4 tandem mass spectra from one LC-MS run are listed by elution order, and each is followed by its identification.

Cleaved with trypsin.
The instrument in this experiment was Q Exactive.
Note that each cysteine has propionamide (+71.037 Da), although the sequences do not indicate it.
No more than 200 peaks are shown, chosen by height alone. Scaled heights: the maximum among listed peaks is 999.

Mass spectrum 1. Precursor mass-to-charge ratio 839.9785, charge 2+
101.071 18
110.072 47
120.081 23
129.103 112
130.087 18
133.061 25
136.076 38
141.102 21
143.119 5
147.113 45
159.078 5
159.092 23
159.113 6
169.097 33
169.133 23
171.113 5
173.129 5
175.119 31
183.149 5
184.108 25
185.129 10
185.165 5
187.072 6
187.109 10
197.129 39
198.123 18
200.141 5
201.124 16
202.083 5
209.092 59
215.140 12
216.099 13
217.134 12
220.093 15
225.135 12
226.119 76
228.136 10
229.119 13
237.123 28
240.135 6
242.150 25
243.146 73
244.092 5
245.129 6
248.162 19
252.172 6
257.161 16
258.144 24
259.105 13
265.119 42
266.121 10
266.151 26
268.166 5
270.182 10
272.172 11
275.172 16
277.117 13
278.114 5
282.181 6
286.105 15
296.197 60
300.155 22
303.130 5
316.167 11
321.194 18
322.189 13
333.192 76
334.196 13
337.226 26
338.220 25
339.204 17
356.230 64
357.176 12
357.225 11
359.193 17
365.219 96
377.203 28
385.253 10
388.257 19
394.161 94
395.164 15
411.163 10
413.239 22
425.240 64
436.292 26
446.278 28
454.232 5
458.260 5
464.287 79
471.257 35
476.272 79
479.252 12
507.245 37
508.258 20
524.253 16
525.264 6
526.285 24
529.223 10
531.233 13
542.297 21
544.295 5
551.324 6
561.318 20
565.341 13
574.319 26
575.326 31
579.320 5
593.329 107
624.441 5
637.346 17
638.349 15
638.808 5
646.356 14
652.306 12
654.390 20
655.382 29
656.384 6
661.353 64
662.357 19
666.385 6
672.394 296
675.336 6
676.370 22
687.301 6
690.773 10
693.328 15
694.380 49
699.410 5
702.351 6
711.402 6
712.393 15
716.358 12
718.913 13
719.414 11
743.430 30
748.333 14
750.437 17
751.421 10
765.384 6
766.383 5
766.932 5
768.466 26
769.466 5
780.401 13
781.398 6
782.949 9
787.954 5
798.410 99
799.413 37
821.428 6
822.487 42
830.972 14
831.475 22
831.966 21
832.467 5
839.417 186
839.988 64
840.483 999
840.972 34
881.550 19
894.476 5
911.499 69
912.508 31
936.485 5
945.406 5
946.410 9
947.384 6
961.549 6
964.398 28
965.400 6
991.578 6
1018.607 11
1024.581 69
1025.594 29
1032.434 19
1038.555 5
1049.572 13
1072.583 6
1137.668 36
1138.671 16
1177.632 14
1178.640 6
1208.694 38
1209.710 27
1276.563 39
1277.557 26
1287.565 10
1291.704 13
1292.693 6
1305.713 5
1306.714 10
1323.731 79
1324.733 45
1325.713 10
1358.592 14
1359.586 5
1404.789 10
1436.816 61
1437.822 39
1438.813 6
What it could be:
1) NKLDALLIHSGELQK (very strong, 99%)
Fragment annotation: 101.07: immonium Q, 110.07: immonium H, 129.10: y1-H2O, 130.09: y1-NH3, 147.11: y1, 225.14: b2-H2O, 226.12: b2-NH3, 243.15: b2, 257.16: y2-H2O, 258.14: y2-NH3, 275.17: y2, 300.16: int LDA, 338.22: b3-H2O, 339.20: b3-NH3, 356.23: b3, 388.26: y3, 411.16: int HSGE, 413.24: int LDAL, 454.23: b4-NH3, 471.26: b4, 525.26: b5-NH3, 542.30: b5, 574.32: y5, 637.35: b12-H2O 2+, 646.36: b12 2+, 655.38: b6, 656.38: b6 isotope, 661.35: y6, 662.36: y6 isotope, 694.38: b13-NH3 2+, 718.91: y13 2+, 719.41: y13 2+ isotope, 766.93: b14 2+, 768.47: b7, 769.47: b7 isotope, 780.40: y7-H2O, 781.40: y7-H2O isotope, 782.95: y14 2+, 798.41: y7, 799.41: y7 isotope, 830.97: precursor-H2O 2+, 831.48: precursor-NH3 2+, 881.55: b8, 894.48: y8-NH3, 911.50: y8, 912.51: y8 isotope, 1018.61: b9, 1024.58: y9, 1137.67: y10, 1138.67: y10 isotope, 1208.69: y11, 1291.70: b12, 1305.71: y12-H2O, 1306.71: y12-NH3, 1323.73: y12, 1324.73: y12 isotope, 1404.79: b13, 1436.82: y13, 1437.82: y13 isotope, 1438.81: y13 2nd isotope

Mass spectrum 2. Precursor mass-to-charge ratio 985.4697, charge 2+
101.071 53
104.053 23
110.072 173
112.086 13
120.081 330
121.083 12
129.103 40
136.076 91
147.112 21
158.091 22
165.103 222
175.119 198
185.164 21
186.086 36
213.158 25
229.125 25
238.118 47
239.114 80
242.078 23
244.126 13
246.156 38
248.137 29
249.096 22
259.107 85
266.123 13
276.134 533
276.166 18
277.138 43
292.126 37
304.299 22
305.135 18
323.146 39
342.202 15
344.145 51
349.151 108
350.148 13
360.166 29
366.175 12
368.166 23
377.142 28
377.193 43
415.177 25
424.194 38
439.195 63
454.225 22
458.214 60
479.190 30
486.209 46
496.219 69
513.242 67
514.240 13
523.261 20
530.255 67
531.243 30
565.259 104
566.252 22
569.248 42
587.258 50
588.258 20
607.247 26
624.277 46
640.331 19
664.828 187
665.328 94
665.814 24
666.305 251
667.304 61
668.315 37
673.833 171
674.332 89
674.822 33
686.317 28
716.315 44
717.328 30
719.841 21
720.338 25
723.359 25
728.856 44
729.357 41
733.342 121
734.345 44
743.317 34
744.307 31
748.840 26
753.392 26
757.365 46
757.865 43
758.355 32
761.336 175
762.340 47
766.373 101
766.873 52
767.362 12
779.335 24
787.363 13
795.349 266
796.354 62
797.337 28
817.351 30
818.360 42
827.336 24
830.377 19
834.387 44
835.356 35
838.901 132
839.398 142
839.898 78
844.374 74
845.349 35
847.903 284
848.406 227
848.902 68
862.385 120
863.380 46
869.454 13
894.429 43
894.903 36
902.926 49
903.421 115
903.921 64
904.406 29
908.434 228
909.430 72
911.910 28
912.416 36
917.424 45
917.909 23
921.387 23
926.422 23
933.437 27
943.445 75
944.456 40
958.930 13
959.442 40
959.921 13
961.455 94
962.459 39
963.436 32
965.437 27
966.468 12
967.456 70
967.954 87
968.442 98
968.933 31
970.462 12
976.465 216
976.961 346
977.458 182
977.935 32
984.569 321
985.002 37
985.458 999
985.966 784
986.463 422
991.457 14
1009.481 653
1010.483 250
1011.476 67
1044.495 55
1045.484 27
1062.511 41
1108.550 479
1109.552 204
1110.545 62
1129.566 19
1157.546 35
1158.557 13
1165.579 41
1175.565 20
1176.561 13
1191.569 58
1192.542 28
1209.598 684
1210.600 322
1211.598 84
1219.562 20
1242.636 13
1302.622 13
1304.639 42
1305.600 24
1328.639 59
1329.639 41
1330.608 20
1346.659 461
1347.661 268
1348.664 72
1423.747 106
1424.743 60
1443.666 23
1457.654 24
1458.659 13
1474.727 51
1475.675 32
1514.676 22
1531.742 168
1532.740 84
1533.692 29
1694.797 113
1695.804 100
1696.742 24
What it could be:
1) FQYGQHTVTIETGMMAR (very strong, 99%)
Fragment annotation: 101.07: immonium Q, 104.05: immonium M, 110.07: immonium H, 112.09: immonium R-NH3, 120.08: immonium F, 121.08: immonium F isotope, 136.08: immonium Y, 158.09: y1-NH3, 175.12: y1, 186.09: int GQ, 239.11: int HT, 246.16: y2, 248.14: a2, 259.11: b2-NH3, 266.12: int QH, 276.13: b2, 277.14: b2 isotope, 323.15: int GQH, 349.15: int QYG, 377.19: y3, 424.19: int GQHT, 439.20: b3, 479.19: b4-NH3, 486.21: int YGQH, 496.22: b4, 565.26: y5, 607.25: b5-NH3, 624.28: b5, 664.83: y12-H2O 2+, 665.33: y12-H2O 2+ isotope, 666.31: y6, 667.30: y6 isotope, 673.83: y12 2+, 674.33: y12 2+ isotope, 728.86: y13-H2O 2+, 729.36: y13-H2O 2+ isotope, 733.34: a6, 734.35: a6 isotope, 744.31: b6-NH3, 757.37: y14-H2O 2+, 757.87: y14-H2O 2+ isotope, 761.34: b6, 762.34: b6 isotope, 766.37: y14 2+, 766.87: y14 2+ isotope, 795.35: y7, 796.35: y7 isotope, 834.39: a7, 838.90: y15-H2O 2+, 839.40: y15-H2O 2+ isotope, 839.90: y15-H2O 2+ 2nd isotope, 844.37: b7-H2O, 847.90: y15 2+, 848.41: y15 2+ isotope, 848.90: y15 2+ 2nd isotope, 862.39: b7, 902.93: y16-H2O 2+, 903.42: y16-NH3 2+, 903.92: y16-NH3 2+ isotope, 908.43: y8, 909.43: y8 isotope, 943.45: b8-H2O, 944.46: b8-H2O isotope, 961.46: b8, 962.46: b8 isotope, 976.47: precursor-H2O 2+, 976.96: precursor-NH3 2+, 977.46: precursor-NH3 2+ isotope, 1009.48: y9, 1010.48: y9 isotope, 1044.50: b9-H2O, 1045.48: b9-NH3, 1062.51: b9, 1108.55: y10, 1109.55: y10 isotope, 1209.60: y11, 1210.60: y11 isotope, 1211.60: y11 2nd isotope, 1304.64: b11, 1328.64: y12-H2O, 1329.64: y12-H2O isotope, 1346.66: y12, 1347.66: y12 isotope, 1348.66: y12 2nd isotope, 1474.73: y13, 1531.74: y14, 1532.74: y14 isotope, 1694.80: y15, 1695.80: y15 isotope

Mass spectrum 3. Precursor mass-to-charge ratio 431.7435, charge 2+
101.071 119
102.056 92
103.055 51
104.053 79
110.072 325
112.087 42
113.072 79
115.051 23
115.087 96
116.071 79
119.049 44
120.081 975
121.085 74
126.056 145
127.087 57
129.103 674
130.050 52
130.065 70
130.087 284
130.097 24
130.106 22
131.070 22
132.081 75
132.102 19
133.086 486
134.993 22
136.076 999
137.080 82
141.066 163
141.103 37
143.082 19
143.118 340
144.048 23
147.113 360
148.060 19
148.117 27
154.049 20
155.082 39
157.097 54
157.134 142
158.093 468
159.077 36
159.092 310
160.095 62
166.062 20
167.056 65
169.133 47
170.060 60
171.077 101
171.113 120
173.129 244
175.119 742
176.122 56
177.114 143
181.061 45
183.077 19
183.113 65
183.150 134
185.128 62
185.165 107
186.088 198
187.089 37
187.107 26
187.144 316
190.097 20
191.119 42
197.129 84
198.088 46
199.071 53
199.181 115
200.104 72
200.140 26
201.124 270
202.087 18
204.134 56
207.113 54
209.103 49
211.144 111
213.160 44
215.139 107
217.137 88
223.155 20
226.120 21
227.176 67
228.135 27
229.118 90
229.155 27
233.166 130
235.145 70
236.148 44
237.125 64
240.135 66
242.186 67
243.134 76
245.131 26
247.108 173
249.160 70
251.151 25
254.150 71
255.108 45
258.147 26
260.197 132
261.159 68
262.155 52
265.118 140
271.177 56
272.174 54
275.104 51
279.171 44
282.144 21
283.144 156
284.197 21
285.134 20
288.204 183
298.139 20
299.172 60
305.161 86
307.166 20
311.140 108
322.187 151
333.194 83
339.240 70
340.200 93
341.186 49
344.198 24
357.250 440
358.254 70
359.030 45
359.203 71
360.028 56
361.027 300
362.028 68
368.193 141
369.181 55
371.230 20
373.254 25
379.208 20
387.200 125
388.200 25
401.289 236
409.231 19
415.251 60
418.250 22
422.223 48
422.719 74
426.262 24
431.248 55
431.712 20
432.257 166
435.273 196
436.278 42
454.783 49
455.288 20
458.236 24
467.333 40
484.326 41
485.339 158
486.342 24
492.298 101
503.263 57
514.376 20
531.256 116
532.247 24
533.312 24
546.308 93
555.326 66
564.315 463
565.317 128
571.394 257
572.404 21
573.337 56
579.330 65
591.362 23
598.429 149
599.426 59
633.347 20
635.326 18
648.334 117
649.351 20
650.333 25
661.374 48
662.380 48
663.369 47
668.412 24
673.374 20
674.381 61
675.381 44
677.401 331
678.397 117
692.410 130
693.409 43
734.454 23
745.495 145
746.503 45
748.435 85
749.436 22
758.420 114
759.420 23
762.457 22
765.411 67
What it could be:
1) NAIELFR (very strong, 98%)
Fragment annotation: 102.06: immonium E, 112.09: immonium R-NH3, 120.08: immonium F, 121.09: immonium F isotope, 158.09: a2, 175.12: y1, 176.12: y1 isotope, 186.09: b2, 187.09: b2 isotope, 271.18: a3, 282.14: b3-NH3, 299.17: b3, 305.16: y2-NH3, 322.19: y2, 418.25: y3-NH3, 435.27: y3, 436.28: y3 isotope, 546.31: y4-H2O, 564.32: y4, 565.32: y4 isotope, 677.40: y5, 748.44: y6, 749.44: y6 isotope

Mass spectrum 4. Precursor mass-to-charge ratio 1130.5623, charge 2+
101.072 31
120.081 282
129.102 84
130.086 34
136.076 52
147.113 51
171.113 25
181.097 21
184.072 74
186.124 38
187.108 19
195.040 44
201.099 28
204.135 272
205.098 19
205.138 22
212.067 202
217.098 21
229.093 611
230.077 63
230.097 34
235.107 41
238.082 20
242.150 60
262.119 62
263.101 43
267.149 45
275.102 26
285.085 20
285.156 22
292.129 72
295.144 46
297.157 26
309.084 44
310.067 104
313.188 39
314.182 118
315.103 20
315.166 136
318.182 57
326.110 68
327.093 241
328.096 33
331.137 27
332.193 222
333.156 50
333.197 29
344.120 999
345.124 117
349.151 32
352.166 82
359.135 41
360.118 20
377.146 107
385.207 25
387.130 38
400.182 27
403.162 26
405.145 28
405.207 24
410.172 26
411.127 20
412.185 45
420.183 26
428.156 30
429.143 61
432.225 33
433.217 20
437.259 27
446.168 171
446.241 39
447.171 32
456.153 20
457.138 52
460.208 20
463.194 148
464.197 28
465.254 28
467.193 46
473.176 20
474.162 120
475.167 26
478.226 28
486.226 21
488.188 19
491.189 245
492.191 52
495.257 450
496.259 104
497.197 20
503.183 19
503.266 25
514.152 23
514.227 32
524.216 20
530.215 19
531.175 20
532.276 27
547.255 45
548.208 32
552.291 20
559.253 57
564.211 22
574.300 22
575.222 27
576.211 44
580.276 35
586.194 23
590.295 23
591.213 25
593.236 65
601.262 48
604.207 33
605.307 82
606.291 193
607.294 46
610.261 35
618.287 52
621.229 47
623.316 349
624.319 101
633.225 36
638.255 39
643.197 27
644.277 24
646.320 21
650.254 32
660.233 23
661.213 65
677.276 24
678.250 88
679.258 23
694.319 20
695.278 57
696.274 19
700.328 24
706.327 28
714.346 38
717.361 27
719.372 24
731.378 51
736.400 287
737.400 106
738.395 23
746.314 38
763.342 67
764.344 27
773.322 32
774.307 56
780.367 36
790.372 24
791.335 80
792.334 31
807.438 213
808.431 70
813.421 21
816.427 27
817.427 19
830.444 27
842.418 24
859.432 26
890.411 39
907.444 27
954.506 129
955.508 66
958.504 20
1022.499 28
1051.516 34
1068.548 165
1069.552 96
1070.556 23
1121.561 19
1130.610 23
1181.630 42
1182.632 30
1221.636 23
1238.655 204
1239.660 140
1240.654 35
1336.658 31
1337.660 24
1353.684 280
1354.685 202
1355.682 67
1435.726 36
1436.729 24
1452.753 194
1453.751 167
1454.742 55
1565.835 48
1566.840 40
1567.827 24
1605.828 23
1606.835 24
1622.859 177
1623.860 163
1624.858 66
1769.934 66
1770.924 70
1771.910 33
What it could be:
1) NNDFFGLVDGLNFALQYQGK (very strong, 99%)
Fragment annotation: 101.07: immonium Q, 120.08: immonium F, 129.10: y1-H2O, 130.09: y1-NH3, 136.08: immonium Y, 147.11: y1, 171.11: int GL, 186.12: y2-H2O, 187.11: y2-NH3, 201.10: a2, 204.14: y2, 205.10: int FG, 205.14: y2 isotope, 212.07: b2-NH3, 229.09: b2, 230.08: int ND, 230.10: b2 isotope, 235.11: int DF-CO, 242.15: int LQ, 262.12: int NF, 263.10: int DF, 267.15: int FF-CO, 285.16: int GLN, 292.13: int QY, 295.14: int FF, 313.19: int ALQ, 314.18: y3-H2O, 315.17: y3-NH3, 318.18: int FGL, 326.11: b3-H2O, 327.09: b3-NH3, 328.10: b3-NH3 isotope, 332.19: y3, 333.16: int NFA, 333.20: y3 isotope, 344.12: b3, 345.12: b3 isotope, 349.15: int YQG, 352.17: int FFG, 377.15: int NDF, 385.21: int GLVD, 400.18: int DGLN, 410.17: int DFF, 432.23: int GLNF, 446.24: int LNFA, 463.19: a4, 464.20: a4 isotope, 465.25: int FFGL, 467.19: int DFFG, 473.18: b4-H2O, 474.16: b4-NH3, 475.17: b4-NH3 isotope, 478.23: y4-NH3, 491.19: b4, 492.19: b4 isotope, 495.26: y4, 496.26: y4 isotope, 524.22: int NDFF, 606.29: y5-NH3, 607.29: y5-NH3 isotope, 610.26: a5, 621.23: b5-NH3, 623.32: y5, 624.32: y5 isotope, 638.26: b5, 677.28: b6-H2O, 678.25: b6-NH3, 679.26: b6-NH3 isotope, 695.28: b6, 719.37: y6-NH3, 736.40: y6, 737.40: y6 isotope, 791.34: b7-NH3, 792.33: b7-NH3 isotope, 807.44: y7, 890.41: b8-NH3, 954.51: y8, 955.51: y8 isotope, 1051.52: y9-NH3, 1068.55: y9, 1069.55: y9 isotope, 1070.56: y9 2nd isotope, 1121.56: precursor-H2O 2+, 1181.63: y10, 1182.63: y10 isotope, 1221.64: y11-NH3, 1238.66: y11, 1239.66: y11 isotope, 1240.65: y11 2nd isotope, 1336.66: y12-NH3, 1337.66: y12-NH3 isotope, 1353.68: y12, 1354.69: y12 isotope, 1355.68: y12 2nd isotope, 1435.73: y13-NH3, 1436.73: y13-NH3 isotope, 1452.75: y13, 1453.75: y13 isotope, 1454.74: y13 2nd isotope, 1565.84: y14, 1566.84: y14 isotope, 1605.83: y15-NH3, 1606.84: y15-NH3 isotope, 1622.86: y15, 1623.86: y15 isotope, 1624.86: y15 2nd isotope, 1769.93: y16, 1770.92: y16 isotope